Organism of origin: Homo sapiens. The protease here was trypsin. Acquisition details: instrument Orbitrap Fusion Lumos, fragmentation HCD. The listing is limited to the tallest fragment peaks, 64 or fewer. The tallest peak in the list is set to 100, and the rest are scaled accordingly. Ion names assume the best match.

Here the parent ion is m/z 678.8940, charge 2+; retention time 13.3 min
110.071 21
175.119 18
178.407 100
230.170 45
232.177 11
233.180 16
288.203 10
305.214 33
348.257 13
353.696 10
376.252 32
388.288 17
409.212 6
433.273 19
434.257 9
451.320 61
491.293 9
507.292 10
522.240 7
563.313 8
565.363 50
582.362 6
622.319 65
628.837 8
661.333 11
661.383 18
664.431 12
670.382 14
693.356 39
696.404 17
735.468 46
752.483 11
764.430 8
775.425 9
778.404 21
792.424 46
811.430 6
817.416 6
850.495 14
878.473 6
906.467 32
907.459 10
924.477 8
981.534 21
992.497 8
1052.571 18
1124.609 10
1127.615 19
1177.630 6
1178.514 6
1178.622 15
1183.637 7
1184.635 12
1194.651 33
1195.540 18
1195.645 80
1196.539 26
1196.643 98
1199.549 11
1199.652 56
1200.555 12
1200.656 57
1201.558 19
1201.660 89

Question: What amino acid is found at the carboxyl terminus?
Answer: K, that is, lysine.

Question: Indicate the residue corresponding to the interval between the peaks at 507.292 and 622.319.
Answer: Gap: 115.027 | Match: aspartate (D) | Residue mass: 115.027

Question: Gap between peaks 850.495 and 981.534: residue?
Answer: They sit 131.039 apart, and that matches methionine (M) (residue mass 131.040).

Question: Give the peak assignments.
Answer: 451.32 is y1, 565.36 is y2, 664.43 is y3, 735.47 is y4, 850.50 is y5, 981.53 is y6, 376.25 is b1, 507.29 is b2, 622.32 is b3, 693.36 is b4, 792.42 is b5, 906.47 is b6, 348.26 is a1, 764.43 is a5, 878.47 is a6, 670.38 is prec-NH3++, 305.21 is cleaved tag

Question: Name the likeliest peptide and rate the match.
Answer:
1. (tmtpro)-AMDAVNK(tmtpro)	0.99

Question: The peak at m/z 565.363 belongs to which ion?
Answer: Identity of m/z 565.363: y2 - the last 2 residues (NK), charge 1+.

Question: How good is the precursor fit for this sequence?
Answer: A theoretical m/z of 678.8937 puts the error at +0.5 ppm.